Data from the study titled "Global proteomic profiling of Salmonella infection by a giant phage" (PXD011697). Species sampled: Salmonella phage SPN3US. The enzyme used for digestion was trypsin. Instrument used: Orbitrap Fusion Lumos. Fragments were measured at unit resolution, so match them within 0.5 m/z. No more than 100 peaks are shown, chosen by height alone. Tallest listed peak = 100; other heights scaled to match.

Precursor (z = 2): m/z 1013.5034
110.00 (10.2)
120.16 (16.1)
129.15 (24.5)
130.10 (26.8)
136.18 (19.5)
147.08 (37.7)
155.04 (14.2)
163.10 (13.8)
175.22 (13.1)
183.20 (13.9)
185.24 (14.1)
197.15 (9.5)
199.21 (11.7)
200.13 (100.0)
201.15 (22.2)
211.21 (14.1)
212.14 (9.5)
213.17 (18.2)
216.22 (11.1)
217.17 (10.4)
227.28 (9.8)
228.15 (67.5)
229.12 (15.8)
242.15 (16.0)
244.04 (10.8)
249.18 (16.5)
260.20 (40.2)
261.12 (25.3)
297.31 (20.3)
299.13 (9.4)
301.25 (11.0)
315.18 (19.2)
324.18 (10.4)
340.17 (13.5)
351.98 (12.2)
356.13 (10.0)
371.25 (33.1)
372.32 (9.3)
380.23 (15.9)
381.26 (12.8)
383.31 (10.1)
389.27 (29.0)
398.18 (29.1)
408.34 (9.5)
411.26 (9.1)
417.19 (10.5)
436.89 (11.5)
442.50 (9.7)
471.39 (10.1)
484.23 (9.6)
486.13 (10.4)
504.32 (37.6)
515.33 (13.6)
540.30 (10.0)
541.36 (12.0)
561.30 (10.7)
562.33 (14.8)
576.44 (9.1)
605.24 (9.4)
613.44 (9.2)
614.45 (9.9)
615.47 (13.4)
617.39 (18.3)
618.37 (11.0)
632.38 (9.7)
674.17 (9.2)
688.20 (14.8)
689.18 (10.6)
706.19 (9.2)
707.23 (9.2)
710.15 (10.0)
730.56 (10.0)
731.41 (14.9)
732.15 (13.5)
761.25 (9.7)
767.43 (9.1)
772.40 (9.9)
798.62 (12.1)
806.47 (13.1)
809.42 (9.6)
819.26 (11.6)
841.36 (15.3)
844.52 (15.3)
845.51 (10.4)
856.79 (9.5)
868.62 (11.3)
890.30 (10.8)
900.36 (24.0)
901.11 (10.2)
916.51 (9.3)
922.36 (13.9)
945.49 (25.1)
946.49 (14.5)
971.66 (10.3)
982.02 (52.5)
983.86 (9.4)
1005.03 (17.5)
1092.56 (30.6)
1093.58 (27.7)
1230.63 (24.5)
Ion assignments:
ion	m/z
y1 +K	147.08
y2 +L	260.20
y3 +E	389.27
y4 +D	504.32
y5 +L	617.39
y6 +L	730.56
y7 +N	844.52
y8 +T	945.49
y9 +F	1092.56
y10(2+) +H	615.47
b2 +NI	228.15
b3 +S	315.18
y1-H2O	129.15
y1-NH3	130.10
y2-H2O	242.15
y3-H2O	371.25
b2-NH3	211.21
b4-H2O	398.18
b5-H2O	561.30
b5-NH3	562.33
b6-H2O	632.38
a2	200.13
immonium H	110.00
immonium F	120.16
immonium Y	136.18
y3-H2O+i	372.32
y7+i	845.51
y8+i	946.49
Possible sequences:
1) NISTYAM(ox)HFTNLLDELK | 0.99
Modifications: oxidation on M7
Molecular formula: C90H140N22O29S
Precursor error: +2.2 ppm
Bonds covered: 12 of 16
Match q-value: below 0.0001
Source protein: Uncharacterized protein (SPN3US_0022, G5DEB5)
Position in protein: 55-71
Species: Salmonella phage